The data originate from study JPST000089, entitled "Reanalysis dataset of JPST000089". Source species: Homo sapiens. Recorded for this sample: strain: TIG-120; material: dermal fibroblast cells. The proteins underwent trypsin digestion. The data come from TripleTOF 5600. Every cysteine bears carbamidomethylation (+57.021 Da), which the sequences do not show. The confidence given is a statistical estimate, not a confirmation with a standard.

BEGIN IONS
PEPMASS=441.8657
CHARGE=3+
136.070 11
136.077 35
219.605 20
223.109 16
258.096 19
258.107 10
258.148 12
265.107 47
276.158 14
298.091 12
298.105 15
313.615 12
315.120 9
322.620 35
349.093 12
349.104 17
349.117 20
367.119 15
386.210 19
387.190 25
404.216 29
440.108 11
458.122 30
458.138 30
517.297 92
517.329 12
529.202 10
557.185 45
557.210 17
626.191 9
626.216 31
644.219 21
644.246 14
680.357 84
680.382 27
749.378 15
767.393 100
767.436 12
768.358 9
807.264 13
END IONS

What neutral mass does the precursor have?
M = (m/z − 1.00728) × 3 = 1322.575 Da.

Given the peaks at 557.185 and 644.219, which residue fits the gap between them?
The difference is 87.034, which corresponds to serine (S), residue mass 87.032.

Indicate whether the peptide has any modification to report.
The answer is no.

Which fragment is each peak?
767.393 y6+, 517.297 y4+, 680.357 y5+, 557.185 b4+, 136.077 Y immonium, 322.620 b5++, 626.216 b5-H2O+, 458.122 b3+, 404.216 y3+, 387.190 y3-NH3+, 644.219 b5+, 386.210 y3-H2O+, 749.378 y6-H2O+, 276.158 y2+, 313.615 b5-H2O++, 258.148 y2-H2O+, 529.202 a4+, 258.107 QE internal

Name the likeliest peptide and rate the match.
HCCVSYLQEK [99%]

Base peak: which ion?
The signal at m/z 767.393 is annotated y6+: the last 6 residues (SYLQEK), charge 1+.

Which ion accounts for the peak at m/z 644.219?
m/z 644.219 corresponds to b5+, i.e. the first 5 residues (HCCVS), charge 1+.

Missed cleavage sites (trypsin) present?
No site was missed.